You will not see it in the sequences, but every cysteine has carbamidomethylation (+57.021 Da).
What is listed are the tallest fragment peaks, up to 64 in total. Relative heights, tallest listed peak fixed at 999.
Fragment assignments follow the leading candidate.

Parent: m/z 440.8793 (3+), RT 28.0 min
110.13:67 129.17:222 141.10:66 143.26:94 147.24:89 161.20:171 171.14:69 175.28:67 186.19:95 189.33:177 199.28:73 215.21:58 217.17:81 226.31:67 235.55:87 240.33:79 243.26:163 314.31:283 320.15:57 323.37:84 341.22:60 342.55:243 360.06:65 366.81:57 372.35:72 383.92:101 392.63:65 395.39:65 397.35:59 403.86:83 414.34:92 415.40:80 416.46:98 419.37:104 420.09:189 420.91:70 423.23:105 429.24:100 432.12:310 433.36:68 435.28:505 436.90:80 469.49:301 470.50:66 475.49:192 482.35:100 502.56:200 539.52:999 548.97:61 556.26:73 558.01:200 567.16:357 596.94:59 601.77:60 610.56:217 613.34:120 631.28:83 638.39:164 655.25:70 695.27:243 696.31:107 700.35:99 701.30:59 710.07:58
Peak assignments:
147.24 y1
161.20 a2
171.14 b2-18
189.33 b2
235.55 y4^2
372.35 y3
435.28 prec-18^3
469.49 y4
470.50 y4 M+1
475.49 b10^2
502.56 y10^2
539.52 y5-17
567.16 y11^2
610.56 y12^2
613.34 y6
700.35 y7
701.30 y7 M+1
Hits:
1) TSEDTSSGSPPKK (99%)
Theoretical neutral mass: 1319.6205 Da | Precursor error: -3.3 ppm | Matched intensity: 43% | Bonds covered: 8 of 12 | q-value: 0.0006 | Source protein: Apoptosis inhibitor 5 (Api5, O35841) | Protein positions: 456-468 | Taxon: Mus musculus | Order taken from the database: D4-S6, G8-S9, P11-K12

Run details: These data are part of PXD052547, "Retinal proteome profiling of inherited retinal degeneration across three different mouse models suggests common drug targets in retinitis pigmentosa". organism=Mus musculus. Sample details: material: retina; genotype: RhoP23H/WT heterozygous; health: retinitis pigmentosa model (autosomal dominant). The protease used was trypsin. The instrument was Orbitrap Fusion Lumos, and the fragmentation method was HCD. Expect fragment mass errors of up to 0.5 m/z.